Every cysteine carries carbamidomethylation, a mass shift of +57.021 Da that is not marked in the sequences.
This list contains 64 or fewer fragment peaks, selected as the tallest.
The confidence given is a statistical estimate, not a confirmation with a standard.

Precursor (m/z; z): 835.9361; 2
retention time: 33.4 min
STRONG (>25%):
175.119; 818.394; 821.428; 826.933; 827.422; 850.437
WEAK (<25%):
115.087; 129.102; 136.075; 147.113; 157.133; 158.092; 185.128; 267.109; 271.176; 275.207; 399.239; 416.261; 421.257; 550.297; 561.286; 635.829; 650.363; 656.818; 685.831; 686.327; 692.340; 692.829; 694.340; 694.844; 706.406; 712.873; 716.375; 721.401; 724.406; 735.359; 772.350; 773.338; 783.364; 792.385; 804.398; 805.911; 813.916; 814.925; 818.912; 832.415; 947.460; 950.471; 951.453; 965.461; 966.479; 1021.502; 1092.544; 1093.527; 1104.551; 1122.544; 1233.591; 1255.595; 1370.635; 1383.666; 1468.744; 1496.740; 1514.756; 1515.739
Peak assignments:
827.422,prec-NH3 2+
175.119,y1
826.933,prec-H2O 2+
850.437,y8
821.428,b7
721.401,y7
1496.740,b14
561.286,y10 2+
686.327,y12-NH3 2+ isotope
685.831,y12-NH3 2+
965.461,y9
185.128,b2
692.340,b13 2+
656.818,b12 2+
1233.591,y11-NH3
950.471,b8
271.176,y2-NH3
550.297,b5
421.257,b4
735.359,y13-NH3 2+
694.844,y12 2+ isotope
1092.544,b10
1468.744,y13-H2O
1383.666,b13
947.460,y9-H2O
157.133,a2
136.075,imm Y
650.363,y6
1104.551,y10-NH3
1370.635,y12-NH3
1021.502,b9
694.340,y12 2+
267.109,int. HE
158.092,y1-NH3
804.398,b7-NH3
416.261,y4
399.239,y4-NH3
706.406,b6
832.415,y8-H2O
1255.595,b11
ID: ALVHERDEAAYGALR - 99%
PTMs: none
Calculated mass: 1669.8536 Da
Error: +2.4 ppm
Share of listed intensity explained: 75%
Source protein: Proteasome activator complex subunit 2 (Psme2, P97372)
Location: 189-203
Observed mass: 1669.858 Da

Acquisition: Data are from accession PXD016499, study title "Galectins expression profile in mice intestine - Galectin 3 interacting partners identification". Sample from Mus musculus. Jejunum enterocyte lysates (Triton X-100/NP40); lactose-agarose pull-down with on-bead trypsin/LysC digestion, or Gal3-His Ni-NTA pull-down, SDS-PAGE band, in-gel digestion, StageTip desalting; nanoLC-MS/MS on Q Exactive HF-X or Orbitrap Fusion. Conditions of this sample: strain: C57BL/6; material: jejunum enterocytes. The proteins had been digested by trypsin. Fragmentation by HCD.